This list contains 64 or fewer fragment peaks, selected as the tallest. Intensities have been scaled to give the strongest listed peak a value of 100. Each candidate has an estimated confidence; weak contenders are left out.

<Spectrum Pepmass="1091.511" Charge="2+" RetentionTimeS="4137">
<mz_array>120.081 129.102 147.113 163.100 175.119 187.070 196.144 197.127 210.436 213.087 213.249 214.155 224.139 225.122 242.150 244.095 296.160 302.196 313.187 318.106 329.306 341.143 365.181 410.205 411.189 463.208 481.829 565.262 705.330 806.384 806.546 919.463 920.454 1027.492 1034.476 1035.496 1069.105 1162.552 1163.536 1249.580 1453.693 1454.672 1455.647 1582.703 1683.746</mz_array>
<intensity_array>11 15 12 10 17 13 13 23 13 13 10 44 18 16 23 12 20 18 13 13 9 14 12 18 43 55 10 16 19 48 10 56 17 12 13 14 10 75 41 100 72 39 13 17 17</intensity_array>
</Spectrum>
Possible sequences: {"QLADATEGFSGADITEIC(+57.02)QR": "confident"}
Modifications: carbamidomethylation on C18
Formula: C90H144N26O35S
Matched intensity: 68%
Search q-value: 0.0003
Observed mass: 2181.007 Da
Residues the ladder does not order: D4-A5, G8-F9, G11-A12, E16-I17, C18-Q19
Identified fragments:
m/z 175.119: y1
m/z 463.208: y3
m/z 705.330: y5
m/z 806.384: y6
m/z 919.463: y7
m/z 1034.476: y8
m/z 1162.552: y10
m/z 1249.580: y11
m/z 1453.693: y13
m/z 1582.703: y14
m/z 1683.746: y15
m/z 1027.492: y19++
m/z 242.150: b2
m/z 313.187: b3
m/z 224.139: b2-H2O
m/z 225.122: b2-NH3
m/z 296.160: b3-NH3
m/z 410.205: b4-H2O
m/z 411.189: b4-NH3
m/z 214.155: a2
m/z 187.070: int(AD)
m/z 244.095: int(GAD)
m/z 120.081: immonium F

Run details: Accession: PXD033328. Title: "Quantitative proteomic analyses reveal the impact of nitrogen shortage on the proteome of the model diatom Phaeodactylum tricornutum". The biological source of the sample is Phaeodactylum tricornutum. 20 µg protein stacked in NuPAGE gel, in-gel trypsin digestion, tip-based strong cation exchange into 4 fractions, C18 desalting; nanoLC (Reprosil C18, 140 min gradient) on Q Exactive HF, data-dependent MS/MS. Sample conditions: strain: Pt1 CCMP2561; material: cells; time: 7 days. Digestion of the proteins employed trypsin. Spectra were recorded on Q Exactive HF using HCD fragmentation.